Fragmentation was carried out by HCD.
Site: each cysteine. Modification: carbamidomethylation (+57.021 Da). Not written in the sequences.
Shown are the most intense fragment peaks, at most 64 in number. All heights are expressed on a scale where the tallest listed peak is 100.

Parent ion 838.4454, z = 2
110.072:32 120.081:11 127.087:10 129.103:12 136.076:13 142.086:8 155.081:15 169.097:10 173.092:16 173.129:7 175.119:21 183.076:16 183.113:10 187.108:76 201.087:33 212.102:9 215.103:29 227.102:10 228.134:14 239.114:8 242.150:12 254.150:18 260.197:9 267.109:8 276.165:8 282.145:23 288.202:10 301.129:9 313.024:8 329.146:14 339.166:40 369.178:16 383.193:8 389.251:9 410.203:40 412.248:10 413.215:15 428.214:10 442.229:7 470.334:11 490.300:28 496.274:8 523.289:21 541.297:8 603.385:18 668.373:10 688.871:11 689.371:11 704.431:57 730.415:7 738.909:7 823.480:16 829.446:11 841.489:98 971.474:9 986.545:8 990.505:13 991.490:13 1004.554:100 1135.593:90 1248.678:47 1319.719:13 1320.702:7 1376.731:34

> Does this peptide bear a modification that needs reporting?
No modifications to list.

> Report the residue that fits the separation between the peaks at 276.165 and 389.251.
The interval measures 113.086 and matches leucine or isoleucine (L/I), residue mass 113.084.

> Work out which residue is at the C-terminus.
R, that is, arginine.

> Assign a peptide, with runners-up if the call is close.
1. EAVGALMYHTITLTR, 0.99

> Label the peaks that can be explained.
| m/z | ion |
|---|---|
| 175.12 | y1 |
| 276.17 | y2 |
| 389.25 | y3 |
| 490.30 | y4 |
| 603.39 | y5 |
| 704.43 | y6 |
| 841.49 | y7 |
| 1004.55 | y8 |
| 1135.59 | y9 |
| 1248.68 | y10 |
| 1319.72 | y11 |
| 1376.73 | y12 |
| 688.87 | y12^2+ |
| 201.09 | b2 |
| 428.21 | b5 |
| 541.30 | b6 |
| 823.48 | y7-H2O |
| 412.25 | y7-H2O^2+ |
| 986.55 | y8-H2O |
| 183.08 | b2-H2O |
| 282.15 | b3-H2O |
| 339.17 | b4-H2O |
| 410.20 | b5-H2O |
| 523.29 | b6-H2O |
| 173.09 | a2 |
| 829.45 | precursor-H2O^2+ |
| 228.13 | internal-AVG |
| 239.11 | internal-HT |
| 242.15 | internal-GAL |
| 301.13 | internal-YH |
| 110.07 | immonium H |
| 136.08 | immonium Y |
| 689.37 | y12^2+ iso1 |

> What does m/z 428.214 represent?
At m/z 428.214: b5, corresponding to the first 5 residues (EAVGA), charge 1+.

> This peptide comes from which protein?
C-terminal-binding protein 1 (CTBP1, Q13363), residues 69 to 83.

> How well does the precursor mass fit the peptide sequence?
We calculate m/z 838.4454, so the error is 0.0 ppm.

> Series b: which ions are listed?
b2, b5 and b6.